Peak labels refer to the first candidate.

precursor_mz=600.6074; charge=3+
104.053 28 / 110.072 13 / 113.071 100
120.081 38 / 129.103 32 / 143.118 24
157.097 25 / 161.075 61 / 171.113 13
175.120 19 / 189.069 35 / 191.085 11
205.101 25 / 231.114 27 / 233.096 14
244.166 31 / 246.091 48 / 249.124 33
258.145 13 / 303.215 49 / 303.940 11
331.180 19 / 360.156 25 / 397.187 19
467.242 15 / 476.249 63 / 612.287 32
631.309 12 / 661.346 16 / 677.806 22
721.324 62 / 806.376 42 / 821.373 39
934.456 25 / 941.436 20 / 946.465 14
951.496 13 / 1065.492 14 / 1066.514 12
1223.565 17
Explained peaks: 175.120 -> y1 +R, 303.215 -> y2 +K, 661.346 -> y5 +GWD, 821.373 -> y6 +C[Carbamidomethyl], 934.456 -> y7 +I, 1065.492 -> y8 +M, 1223.565 -> y10 +GT, 612.287 -> y10(2+), 677.806 -> y11(2+) +M, 721.324 -> y12(2+) +S, 806.376 -> y14(2+) +GL, 189.069 -> b2 +GM, 246.091 -> b3 +G, 161.075 -> a2, 143.118 -> int(GL-28), 171.113 -> int(GL), 205.101 -> int(TM-28), 233.096 -> int(TM), 258.145 -> int(GLS), 104.053 -> immonium M
Top candidate: GMGLSMGTMIC[Carbamidomethyl]GWDKR
Conf.: firm
Modifications: carbamidomethylation on C11
Theoretical neutral mass: 1798.7987 Da
Mass error: +0.9 ppm
Intensity explained: 53%
Observed mass: 1798.800 Da
Residues the ladder does not order: G1-M2, G7-T8, G12-D14

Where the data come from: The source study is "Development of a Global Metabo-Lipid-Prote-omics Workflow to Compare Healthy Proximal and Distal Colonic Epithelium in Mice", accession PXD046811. Organism(s): Mus musculus. Sample conditions: genotype: wild type; health: healthy. Proteolysis was carried out with trypsin. These are HCD spectra acquired on Q Exactive HF-X.